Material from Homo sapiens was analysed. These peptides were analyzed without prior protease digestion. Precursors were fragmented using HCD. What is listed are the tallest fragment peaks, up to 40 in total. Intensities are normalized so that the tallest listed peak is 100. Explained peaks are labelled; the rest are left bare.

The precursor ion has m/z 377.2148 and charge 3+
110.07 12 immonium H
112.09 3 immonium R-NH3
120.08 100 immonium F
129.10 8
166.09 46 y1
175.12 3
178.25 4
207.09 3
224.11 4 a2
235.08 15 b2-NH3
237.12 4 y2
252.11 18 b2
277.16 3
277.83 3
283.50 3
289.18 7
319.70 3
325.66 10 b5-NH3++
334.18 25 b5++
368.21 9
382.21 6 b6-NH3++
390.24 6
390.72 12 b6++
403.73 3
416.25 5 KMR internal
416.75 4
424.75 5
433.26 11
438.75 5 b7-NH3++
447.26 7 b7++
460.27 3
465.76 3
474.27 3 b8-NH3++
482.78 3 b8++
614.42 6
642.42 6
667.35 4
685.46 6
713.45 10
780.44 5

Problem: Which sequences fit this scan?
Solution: NHKMRIIAF [secure]

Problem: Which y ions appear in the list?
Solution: y1 and y2.

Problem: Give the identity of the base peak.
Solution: m/z: 120.08 | Ion: immonium F | Description: the immonium ion of phenylalanine

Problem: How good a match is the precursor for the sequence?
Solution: Theoretical m/z 377.2148; mass error 0.0 ppm.

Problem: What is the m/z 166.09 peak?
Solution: The peak at m/z 166.09 belongs to y1, i.e. the last residue (F), charge 1+.